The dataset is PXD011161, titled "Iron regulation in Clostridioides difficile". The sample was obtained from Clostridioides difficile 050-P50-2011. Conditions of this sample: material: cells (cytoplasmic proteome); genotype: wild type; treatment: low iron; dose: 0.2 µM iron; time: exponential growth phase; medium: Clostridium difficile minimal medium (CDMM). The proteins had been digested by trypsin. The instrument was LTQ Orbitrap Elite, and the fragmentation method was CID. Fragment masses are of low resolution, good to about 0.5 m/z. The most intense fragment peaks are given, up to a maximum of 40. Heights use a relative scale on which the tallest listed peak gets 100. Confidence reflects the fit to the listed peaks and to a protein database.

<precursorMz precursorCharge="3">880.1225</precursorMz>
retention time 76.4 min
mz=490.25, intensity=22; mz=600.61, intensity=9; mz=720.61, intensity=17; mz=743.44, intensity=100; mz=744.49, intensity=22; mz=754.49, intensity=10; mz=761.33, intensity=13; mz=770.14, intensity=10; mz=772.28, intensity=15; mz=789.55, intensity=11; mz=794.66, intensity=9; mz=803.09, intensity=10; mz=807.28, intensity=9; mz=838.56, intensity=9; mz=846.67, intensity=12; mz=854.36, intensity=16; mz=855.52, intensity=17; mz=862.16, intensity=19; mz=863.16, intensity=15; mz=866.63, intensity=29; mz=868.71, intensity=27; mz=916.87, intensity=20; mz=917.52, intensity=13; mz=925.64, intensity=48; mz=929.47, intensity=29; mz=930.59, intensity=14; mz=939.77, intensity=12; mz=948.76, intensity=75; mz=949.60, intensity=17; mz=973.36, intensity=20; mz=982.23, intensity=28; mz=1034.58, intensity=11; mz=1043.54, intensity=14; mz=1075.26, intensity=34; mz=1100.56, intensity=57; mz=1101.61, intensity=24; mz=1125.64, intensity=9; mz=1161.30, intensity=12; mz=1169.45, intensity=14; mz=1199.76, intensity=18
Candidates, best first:
#1 TTVFNLLTGSNQYVGNWPGVTIEK	probable
Modified residues: none | Molecular formula: C120H184N30O37 | Calculated monoisotopic mass: 2637.3439 Da | Error: +0.7 ppm | Intensity explained: 67% | From protein: Ferrous iron transport protein B (feoB2, Q180B7) | Residues: 15-38 | Neutral mass: 2637.346 Da
Interpreted peaks:
mz=490.25, intensity=22, id=y4; mz=600.61, intensity=9, id=?; mz=720.61, intensity=17, id=b13 2+; mz=743.44, intensity=100, id=y7; mz=744.49, intensity=22, id=y7 isotope; mz=754.49, intensity=10, id=?; mz=761.33, intensity=13, id=?; mz=770.14, intensity=10, id=b14 2+; mz=772.28, intensity=15, id=?; mz=789.55, intensity=11, id=b15-H2O 2+ or b7; mz=794.66, intensity=9, id=?; mz=803.09, intensity=10, id=y14 2+; mz=807.28, intensity=9, id=?; mz=838.56, intensity=9, id=?; mz=846.67, intensity=12, id=y15 2+ or b16-H2O 2+; mz=854.36, intensity=16, id=?; mz=855.52, intensity=17, id=b16 2+; mz=862.16, intensity=19, id=?; mz=863.16, intensity=15, id=?; mz=866.63, intensity=29, id=?; mz=868.71, intensity=27, id=?; mz=916.87, intensity=20, id=?; mz=917.52, intensity=13, id=?; mz=925.64, intensity=48, id=y17 2+; mz=929.47, intensity=29, id=y8; mz=930.59, intensity=14, id=y8 isotope; mz=939.77, intensity=12, id=?; mz=948.76, intensity=75, id=b17 2+; mz=949.60, intensity=17, id=?; mz=973.36, intensity=20, id=?; mz=982.23, intensity=28, id=y18 2+; mz=1034.58, intensity=11, id=b10; mz=1043.54, intensity=14, id=y9; mz=1075.26, intensity=34, id=b20 2+; mz=1100.56, intensity=57, id=y10; mz=1101.61, intensity=24, id=y10 isotope; mz=1125.64, intensity=9, id=b21 2+; mz=1161.30, intensity=12, id=?; mz=1169.45, intensity=14, id=?; mz=1199.76, intensity=18, id=y11